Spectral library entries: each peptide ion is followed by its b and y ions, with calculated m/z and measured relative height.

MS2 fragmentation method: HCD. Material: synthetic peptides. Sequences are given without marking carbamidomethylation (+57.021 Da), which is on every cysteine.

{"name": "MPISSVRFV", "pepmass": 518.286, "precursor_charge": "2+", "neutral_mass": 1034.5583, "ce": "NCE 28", "peaks": [[118.09,90,"y1"],[229.10,120,"b2"],[265.15,50,"y2"],[342.18,240,"b3"],[404.24,30,"y7++"],[429.22,30,"b4"],[452.77,919,"y8++"],[520.32,70,"y4"],[607.36,150,"y5"],[694.39,999,"y6"],[807.47,569,"y7"],[904.53,490,"y8"]]}

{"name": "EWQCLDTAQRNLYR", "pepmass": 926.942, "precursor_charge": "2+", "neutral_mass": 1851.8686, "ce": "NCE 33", "peaks": [[175.12,320,"y1"],[316.13,80,"b2"],[338.18,70,"y2"],[444.19,60,"b3"],[451.27,50,"y3"],[460.76,40,"y7++"],[511.28,999,"y8++"],[565.31,90,"y4"],[568.79,60,"y9++"],[604.22,40,"b4"],[625.34,40,"y10++"],[701.81,10,"b11++"],[705.35,60,"y11++"],[721.41,20,"y5"],[769.38,70,"y12++"],[849.47,20,"y6"],[862.42,300,"y13++"],[920.51,20,"y7"],[1021.55,130,"y8"],[1136.58,30,"y9"],[1288.57,20,"b10"],[1402.62,20,"b11"],[1409.70,20,"y11"],[1515.70,20,"b12"],[1678.76,70,"b13"]]}

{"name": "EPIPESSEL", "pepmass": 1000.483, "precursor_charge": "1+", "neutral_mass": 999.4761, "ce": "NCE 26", "peaks": [[227.10,100,"b2"],[340.19,30,"b3"],[435.21,20,"y4"],[566.28,20,"b5"],[653.31,20,"b6"],[661.30,999,"y6"],[740.35,20,"b7"],[774.39,50,"y7"],[869.39,40,"b8"]]}

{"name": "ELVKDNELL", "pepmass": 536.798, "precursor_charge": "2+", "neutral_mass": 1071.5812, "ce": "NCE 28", "peaks": [[132.10,559,"y1"],[243.13,200,"b2"],[245.19,250,"y2"],[342.20,30,"b3"],[414.71,40,"b7++"],[699.37,140,"b6"],[731.39,110,"y6"],[828.41,999,"b7"],[830.46,250,"y7"],[941.49,180,"b8"]]}

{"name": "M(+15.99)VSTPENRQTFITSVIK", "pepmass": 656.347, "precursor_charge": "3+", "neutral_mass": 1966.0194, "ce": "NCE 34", "peaks": [[147.11,999,"y1"],[247.11,639,"b2"],[260.20,709,"y2"],[334.14,150,"b3"],[359.27,70,"y3"],[446.30,130,"y4"],[547.34,230,"y5"],[580.77,50,"b10++"],[653.88,230,"y11++"],[660.43,90,"y6"],[766.93,709,"y13++"],[807.50,40,"y7"],[817.45,220,"y14++"],[860.97,839,"y15++"],[910.50,90,"y16++"]]}

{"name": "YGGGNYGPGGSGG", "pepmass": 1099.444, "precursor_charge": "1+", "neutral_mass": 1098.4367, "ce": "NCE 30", "peaks": [[221.09,30,"b2"],[334.14,30,"y5"],[335.14,40,"b4"],[431.19,999,"y6"],[449.18,90,"b5"],[488.21,769,"y7"],[612.24,70,"b6"],[651.27,230,"y8"],[669.26,70,"b7"],[765.32,30,"y9"]]}

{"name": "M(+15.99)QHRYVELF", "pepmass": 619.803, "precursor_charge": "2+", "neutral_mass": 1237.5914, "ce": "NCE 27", "peaks": [[166.09,130,"y1"],[276.10,40,"b2"],[279.17,140,"y2"],[366.67,70,"b5++"],[408.21,30,"y3"],[413.16,30,"b3"],[416.20,130,"b6++"],[480.72,999,"b7++"],[482.26,50,"y7++"],[537.26,639,"b8++"],[569.26,30,"b4"],[732.32,30,"b5"],[826.45,60,"y6"],[831.39,140,"b6"],[960.44,280,"b7"],[963.50,150,"y7"],[1073.52,90,"b8"],[1091.56,10,"y8"]]}

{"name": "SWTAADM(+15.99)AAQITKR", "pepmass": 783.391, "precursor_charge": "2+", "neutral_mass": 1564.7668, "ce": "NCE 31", "peaks": [[175.12,310,"y1"],[274.12,999,"b2"],[303.21,120,"y2"],[375.17,420,"b3"],[404.26,410,"y3"],[446.20,150,"b4"],[467.76,130,"y8++"],[517.24,70,"b5"],[517.35,270,"y4"],[525.27,150,"y9++"],[560.79,240,"y10++"],[596.31,430,"y11++"],[632.27,50,"b6"],[645.40,320,"y5"],[646.84,909,"y12++"],[716.44,500,"y6"],[739.87,80,"y13++"],[779.30,30,"b7"],[787.48,500,"y7"],[850.34,30,"b8"],[934.51,350,"y8"],[1049.54,619,"y9"],[1120.58,639,"y10"],[1191.61,450,"y11"],[1292.66,440,"y12"]]}

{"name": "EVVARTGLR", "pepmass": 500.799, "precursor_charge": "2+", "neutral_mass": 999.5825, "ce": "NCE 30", "peaks": [[175.12,999,"y1"],[229.12,431,"b2"],[301.69,34,"y5++"],[328.19,121,"b3"],[337.21,52,"y6++"],[345.22,69,"y3"],[386.74,190,"y7++"],[436.28,792,"y8++"],[446.27,241,"y4"],[555.32,69,"b5"],[656.37,689,"b6"],[673.41,52,"y6"],[772.48,103,"y7"],[826.48,396,"b8"]]}

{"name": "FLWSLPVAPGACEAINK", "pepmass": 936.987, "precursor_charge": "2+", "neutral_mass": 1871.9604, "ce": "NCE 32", "peaks": [[147.11,20,"y1"],[261.16,430,"y2"],[374.24,40,"y3"],[445.28,60,"y4"],[447.24,110,"b3"],[480.23,40,"y9++"],[515.75,20,"y10++"],[534.27,190,"b4"],[574.32,40,"y5"],[613.81,40,"y12++"],[647.36,70,"b5"],[670.36,10,"y13++"],[734.35,70,"y6"],[805.39,40,"y7"],[862.41,50,"y8"],[959.46,789,"y9"],[1030.50,300,"y10"],[1129.57,50,"y11"],[1226.62,999,"y12"],[1339.70,50,"y13"],[1426.74,50,"y14"]]}

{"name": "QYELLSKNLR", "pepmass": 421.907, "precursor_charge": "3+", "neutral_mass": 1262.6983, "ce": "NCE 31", "peaks": [[175.12,150,"y1"],[265.67,80,"y4++"],[288.20,110,"y2"],[292.13,10,"b2"],[309.19,290,"y5++"],[365.73,340,"y6++"],[402.25,519,"y3"],[422.27,200,"y7++"],[486.80,150,"y8++"],[530.34,300,"y4"],[568.33,30,"y9++"],[617.37,999,"y5"],[730.46,340,"y6"],[843.54,60,"y7"],[972.58,10,"y8"]]}